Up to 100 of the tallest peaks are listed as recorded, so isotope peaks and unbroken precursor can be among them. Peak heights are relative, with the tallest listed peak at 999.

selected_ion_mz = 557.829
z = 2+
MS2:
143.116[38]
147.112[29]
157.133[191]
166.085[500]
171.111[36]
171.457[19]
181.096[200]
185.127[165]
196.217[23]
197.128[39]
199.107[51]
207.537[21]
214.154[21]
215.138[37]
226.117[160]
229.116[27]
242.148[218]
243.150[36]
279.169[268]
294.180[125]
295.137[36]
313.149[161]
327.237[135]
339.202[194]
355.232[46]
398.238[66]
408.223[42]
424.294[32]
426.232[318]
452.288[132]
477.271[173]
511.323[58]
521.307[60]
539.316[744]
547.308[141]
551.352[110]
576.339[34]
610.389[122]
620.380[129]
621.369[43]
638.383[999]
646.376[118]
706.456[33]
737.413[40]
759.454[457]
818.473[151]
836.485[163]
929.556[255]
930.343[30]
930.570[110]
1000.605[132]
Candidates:
- SPQILVPTLF (confident)
Elemental formula: C54H87N11O14
Calculated mass: 1113.6434 Da
Matched intensity: 69%
Backbone bonds with an ion: 6 of 9
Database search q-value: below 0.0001
Protein's organism: Homo sapiens
Observed mass: 1113.643 Da
Assigned peaks:
166.085: y1
171.111: int. PT-CO
181.096: int. PT-H2O
197.128: int. VP
199.107: int. PT
214.154: int. QI-CO
215.138: int. TL
226.117: int. PQ
242.148: int. QI
243.150: int. QI isotope
279.169: y2
295.137: b3-H2O
313.149: b3
339.202: int. PQI
355.232: int. QIL
398.238: a4
408.223: b4-H2O
426.232: b4
477.271: y4
511.323: a5
521.307: b5-H2O
539.316: b5
551.352: int. PQILV
576.339: y5
610.389: a6
620.380: b6-H2O
638.383: b6
818.473: b8-H2O
836.485: b8

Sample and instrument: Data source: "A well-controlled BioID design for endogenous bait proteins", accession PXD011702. The material is from Homo sapiens. Conditions of this sample: strain: HCT116; material: cells; treatment: doxorubicin and biotin; dose: doxorubicin 1 µM; biotin 50 µM; time: 24 h; medium: McCoy's 5A with dialyzed FBS; extract: streptavidin enrichment of biotinylated proteins. Proteolysis was carried out with trypsin. MS/MS acquired on Q Exactive. Charge deconvolution was applied to those fragments whose charge was readable.